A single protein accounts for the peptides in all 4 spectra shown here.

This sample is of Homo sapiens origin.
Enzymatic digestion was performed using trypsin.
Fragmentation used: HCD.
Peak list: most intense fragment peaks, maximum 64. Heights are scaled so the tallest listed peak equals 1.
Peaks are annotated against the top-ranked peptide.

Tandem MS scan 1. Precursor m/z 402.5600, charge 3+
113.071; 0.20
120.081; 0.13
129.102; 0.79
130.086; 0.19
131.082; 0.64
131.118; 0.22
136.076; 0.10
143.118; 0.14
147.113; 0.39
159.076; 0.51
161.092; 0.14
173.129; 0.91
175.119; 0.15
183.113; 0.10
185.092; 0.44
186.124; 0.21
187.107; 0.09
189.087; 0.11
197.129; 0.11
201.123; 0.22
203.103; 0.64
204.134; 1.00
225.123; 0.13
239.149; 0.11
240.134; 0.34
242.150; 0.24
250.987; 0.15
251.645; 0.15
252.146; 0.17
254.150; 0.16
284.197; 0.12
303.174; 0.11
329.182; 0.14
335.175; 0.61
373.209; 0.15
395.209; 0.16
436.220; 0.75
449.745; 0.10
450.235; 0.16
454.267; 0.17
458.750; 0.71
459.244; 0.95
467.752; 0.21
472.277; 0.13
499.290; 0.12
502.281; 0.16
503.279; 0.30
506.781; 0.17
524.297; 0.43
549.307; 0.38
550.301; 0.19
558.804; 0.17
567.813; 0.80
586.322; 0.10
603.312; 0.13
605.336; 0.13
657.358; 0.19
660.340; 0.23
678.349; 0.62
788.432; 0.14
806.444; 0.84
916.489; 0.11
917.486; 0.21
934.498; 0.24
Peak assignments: [(129.102, "y1-H2O"), (130.086, "y1-NH3"), (131.082, "a2"), (147.113, "y1"), (159.076, "b2"), (173.129, "internal SL-CO"), (183.113, "internal SL-H2O"), (186.124, "y2-H2O"), (187.107, "y2-NH3"), (201.123, "internal SL"), (204.134, "y2"), (242.150, "internal LQ"), (254.150, "b3-H2O"), (329.182, "b6(2+)"), (335.175, "y3"), (395.209, "y7-NH3(2+)"), (436.220, "y4"), (458.750, "y8-H2O(2+)"), (459.244, "y8-NH3(2+)"), (467.752, "y8(2+)"), (472.277, "internal KELT"), (499.290, "internal LQKE"), (524.297, "y9(2+)"), (549.307, "y5"), (558.804, "y10-H2O(2+)"), (567.813, "y10(2+)"), (657.358, "b6"), (660.340, "y6-H2O"), (678.349, "y6"), (788.432, "y7-H2O"), (806.444, "y7"), (916.489, "y8-H2O"), (934.498, "y8")]
Rank 1: ASLQKELTMGK [very likely, 90%]

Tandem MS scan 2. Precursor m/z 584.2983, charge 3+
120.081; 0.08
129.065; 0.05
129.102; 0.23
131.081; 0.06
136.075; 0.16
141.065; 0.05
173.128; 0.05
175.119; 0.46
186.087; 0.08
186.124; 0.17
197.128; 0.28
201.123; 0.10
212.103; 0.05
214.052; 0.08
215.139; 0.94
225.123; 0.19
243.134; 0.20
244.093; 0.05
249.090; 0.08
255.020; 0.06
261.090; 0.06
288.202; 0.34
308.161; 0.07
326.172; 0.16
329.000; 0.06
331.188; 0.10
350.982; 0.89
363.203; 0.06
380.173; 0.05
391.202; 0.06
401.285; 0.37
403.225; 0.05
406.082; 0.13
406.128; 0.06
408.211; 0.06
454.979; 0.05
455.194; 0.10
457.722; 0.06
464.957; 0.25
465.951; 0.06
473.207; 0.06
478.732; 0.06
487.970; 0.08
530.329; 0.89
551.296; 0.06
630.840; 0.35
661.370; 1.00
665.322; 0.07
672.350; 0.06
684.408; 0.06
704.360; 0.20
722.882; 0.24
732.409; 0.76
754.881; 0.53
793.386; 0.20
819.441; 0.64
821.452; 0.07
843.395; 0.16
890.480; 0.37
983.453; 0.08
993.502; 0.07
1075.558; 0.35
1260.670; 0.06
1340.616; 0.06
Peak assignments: [(175.119, "y1"), (186.087, "internal GQ"), (186.124, "internal GK"), (215.139, "a2"), (225.123, "b2-H2O"), (243.134, "b2"), (249.090, "internal TM[+15.9949]"), (261.090, "internal ME"), (288.202, "y2"), (326.172, "b3-H2O"), (331.188, "y5(2+)"), (401.285, "y3"), (457.722, "b9-H2O(2+)"), (473.207, "b4-H2O"), (530.329, "y4"), (630.840, "y12(2+)"), (661.370, "y5"), (704.360, "y13(2+)"), (722.882, "y14-CH4SO(2+)"), (732.409, "y6"), (754.881, "y14(2+)"), (819.441, "y7"), (843.395, "b8-H2O"), (890.480, "y8"), (1075.558, "y10"), (1260.670, "y12")]
Rank 1: ELTM[+15.9949]GKGQASAMELLR [near certain, 99%]

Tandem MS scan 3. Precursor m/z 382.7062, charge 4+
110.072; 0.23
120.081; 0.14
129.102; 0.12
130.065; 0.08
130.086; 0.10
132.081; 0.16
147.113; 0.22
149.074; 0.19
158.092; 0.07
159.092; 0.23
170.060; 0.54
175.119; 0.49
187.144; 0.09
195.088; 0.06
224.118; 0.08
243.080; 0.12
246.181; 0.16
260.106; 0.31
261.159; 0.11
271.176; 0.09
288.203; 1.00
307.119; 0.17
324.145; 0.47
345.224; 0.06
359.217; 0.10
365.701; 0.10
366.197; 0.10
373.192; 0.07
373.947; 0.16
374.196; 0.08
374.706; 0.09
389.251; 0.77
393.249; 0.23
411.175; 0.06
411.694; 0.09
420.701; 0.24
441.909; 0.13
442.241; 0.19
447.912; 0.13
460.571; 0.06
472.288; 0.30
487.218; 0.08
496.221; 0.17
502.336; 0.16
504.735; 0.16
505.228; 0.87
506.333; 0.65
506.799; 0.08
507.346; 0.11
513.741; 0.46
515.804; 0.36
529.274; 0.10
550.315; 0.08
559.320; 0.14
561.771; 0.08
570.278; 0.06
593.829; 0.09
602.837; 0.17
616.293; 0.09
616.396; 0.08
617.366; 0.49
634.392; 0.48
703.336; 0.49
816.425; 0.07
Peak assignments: [(110.072, "Imm-H"), (158.092, "y1-NH3"), (159.092, "Imm-W"), (175.119, "y1"), (271.176, "y2-NH3"), (288.203, "y2"), (324.145, "b2"), (389.251, "y3"), (411.175, "b3"), (442.241, "internal GRLD"), (447.912, "y12(3+)"), (472.288, "y8(2+)"), (502.336, "y4"), (504.735, "b9-H2O(2+)"), (505.228, "b9-NH3(2+)"), (506.799, "y9-H2O(2+)"), (513.741, "b9(2+)"), (515.804, "y9(2+)"), (550.315, "y10-H2O(2+)"), (559.320, "y10(2+)"), (561.771, "b10-NH3(2+)"), (570.278, "b10(2+)"), (593.829, "y11-H2O(2+)"), (602.837, "y11(2+)"), (617.366, "y5")]
Rank 1: WHSSSGRLDLTLR [near certain, 99%]

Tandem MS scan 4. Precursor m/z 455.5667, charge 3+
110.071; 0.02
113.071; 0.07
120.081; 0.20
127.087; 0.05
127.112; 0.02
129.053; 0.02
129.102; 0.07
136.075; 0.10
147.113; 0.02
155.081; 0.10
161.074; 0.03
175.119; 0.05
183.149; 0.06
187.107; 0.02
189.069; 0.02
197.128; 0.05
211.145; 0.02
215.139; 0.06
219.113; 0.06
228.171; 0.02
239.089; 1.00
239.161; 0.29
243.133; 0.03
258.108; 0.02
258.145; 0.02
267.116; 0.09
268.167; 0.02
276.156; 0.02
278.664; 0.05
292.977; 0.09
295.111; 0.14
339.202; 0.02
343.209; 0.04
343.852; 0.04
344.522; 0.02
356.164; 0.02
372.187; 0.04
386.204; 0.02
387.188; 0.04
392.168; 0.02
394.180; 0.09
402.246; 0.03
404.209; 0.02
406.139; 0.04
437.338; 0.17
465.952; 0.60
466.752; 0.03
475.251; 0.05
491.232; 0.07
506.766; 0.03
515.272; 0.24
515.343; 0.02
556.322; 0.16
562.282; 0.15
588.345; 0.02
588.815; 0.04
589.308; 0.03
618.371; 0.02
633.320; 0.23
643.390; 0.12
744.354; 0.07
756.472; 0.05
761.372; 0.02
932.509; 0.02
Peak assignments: [(129.102, "y1-H2O"), (136.075, "Imm-Y"), (147.113, "y1"), (258.145, "y2-H2O"), (267.116, "a2"), (276.156, "y2"), (295.111, "b2"), (339.202, "internal PLQ"), (372.187, "y7-H2O(2+)"), (386.204, "y3-H2O"), (387.188, "y3-NH3"), (394.180, "b3"), (404.209, "y3"), (475.251, "y4"), (491.232, "b4"), (562.282, "y5"), (633.320, "y6"), (744.354, "y7-NH3"), (761.372, "y7")]
Rank 1: YMVPLQASAQEK [near certain, 99%]

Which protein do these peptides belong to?
Solute carrier family 22 member 6 (SLC22A6, Q4U2R8).

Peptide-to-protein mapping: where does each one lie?
WHSSSGRLDLTLR (274-286), ASLQKELTMGK (311-321), ELTMGKGQASAMELLR (316-331), YMVPLQASAQEK (549-560).

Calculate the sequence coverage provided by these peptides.
46 out of 563 residues (8%).